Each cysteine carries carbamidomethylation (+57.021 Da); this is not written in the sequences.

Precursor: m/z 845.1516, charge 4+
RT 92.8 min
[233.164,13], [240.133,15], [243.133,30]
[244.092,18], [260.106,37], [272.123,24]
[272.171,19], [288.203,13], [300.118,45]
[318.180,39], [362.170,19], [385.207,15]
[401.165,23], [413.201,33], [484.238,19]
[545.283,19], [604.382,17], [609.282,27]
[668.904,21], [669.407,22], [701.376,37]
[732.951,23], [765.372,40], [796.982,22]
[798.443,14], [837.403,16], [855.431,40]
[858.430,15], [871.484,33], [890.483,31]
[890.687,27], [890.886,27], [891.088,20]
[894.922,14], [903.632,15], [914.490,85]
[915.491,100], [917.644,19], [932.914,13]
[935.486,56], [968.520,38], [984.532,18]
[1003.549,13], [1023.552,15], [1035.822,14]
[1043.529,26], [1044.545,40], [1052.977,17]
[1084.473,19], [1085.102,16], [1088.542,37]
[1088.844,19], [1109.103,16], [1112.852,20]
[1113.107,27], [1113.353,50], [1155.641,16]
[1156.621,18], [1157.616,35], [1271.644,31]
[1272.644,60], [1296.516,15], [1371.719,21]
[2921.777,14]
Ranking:
#1 (ac)-AADLAGKWILESSENFDDYM(ox)KAVGVGMVM(ox)R, possible, 45%
#2 (ac)-AADLAGKWILESSENFDDYM(ox)KAVGVGM(ox)VMR, possible, 45%
Neutral mass: 3376.577 Da
Labelled peaks, assuming the first:
m/z 272.123: a3
m/z 300.118: b3
m/z 385.207: a4
m/z 413.201: b4
m/z 484.238: b5
m/z 545.283: y5-CH4SO
m/z 609.282: y5
m/z 701.376: y7-CH4SO
m/z 765.372: y7
m/z 855.431: b8
m/z 871.484: y9-CH4SO
m/z 932.914: y16++
m/z 968.520: b9
m/z 1088.844: y29+++

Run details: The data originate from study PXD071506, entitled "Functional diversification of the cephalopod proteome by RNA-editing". Species listed for the study: Homo sapiens and Doryteuthis pealeii. Protease used: trypsin. MS/MS on Orbitrap Exploris 480, fragmentation by HCD.